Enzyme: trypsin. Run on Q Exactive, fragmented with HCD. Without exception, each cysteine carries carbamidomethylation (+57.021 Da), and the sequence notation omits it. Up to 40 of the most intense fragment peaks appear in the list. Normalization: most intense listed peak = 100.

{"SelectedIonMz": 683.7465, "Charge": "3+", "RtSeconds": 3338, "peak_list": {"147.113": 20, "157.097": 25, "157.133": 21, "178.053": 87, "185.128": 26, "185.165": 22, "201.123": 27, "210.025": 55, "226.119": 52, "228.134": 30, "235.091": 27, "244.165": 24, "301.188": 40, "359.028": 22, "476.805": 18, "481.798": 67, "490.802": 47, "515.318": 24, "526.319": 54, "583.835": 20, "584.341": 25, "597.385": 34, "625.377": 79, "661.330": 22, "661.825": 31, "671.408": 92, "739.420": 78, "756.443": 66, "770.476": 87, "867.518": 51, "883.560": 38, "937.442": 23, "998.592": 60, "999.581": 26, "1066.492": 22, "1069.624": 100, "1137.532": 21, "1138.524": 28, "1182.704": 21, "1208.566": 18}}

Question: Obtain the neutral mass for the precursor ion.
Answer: Computed: 2048.218 Da. Method: (m/z − 1.00728) × 3.

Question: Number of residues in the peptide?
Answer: 20 residues.

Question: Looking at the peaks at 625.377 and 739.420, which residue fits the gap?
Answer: The separation is 114.043, consistent with asparagine (N) at residue mass 114.043.

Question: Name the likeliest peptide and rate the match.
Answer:
#1 RLQAGVNKLADLVGVTLGPK (confidence 99%)

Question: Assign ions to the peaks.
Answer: 147.113 (y1), 157.097 (internal GV), 157.133 (internal LA-CO), 185.128 (internal LA), 201.123 (internal VT), 228.134 (internal AGV), 244.165 (y2), 301.188 (y3), 481.798 (b9-H2O²⁺), 490.802 (b9²⁺), 515.318 (y5), 583.835 (b11²⁺), 584.341 (b11²⁺ iso1), 597.385 (a6), 625.377 (b6), 671.408 (y7), 739.420 (b7), 770.476 (y8), 867.518 (b8), 883.560 (y9), 998.592 (y10), 1069.624 (y11), 1182.704 (y12)

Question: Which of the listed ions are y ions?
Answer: y1, y2, y3, y5, y7, y8, y9, y10, y11 and y12.

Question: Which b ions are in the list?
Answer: b6, b7, b8, b9 and b11.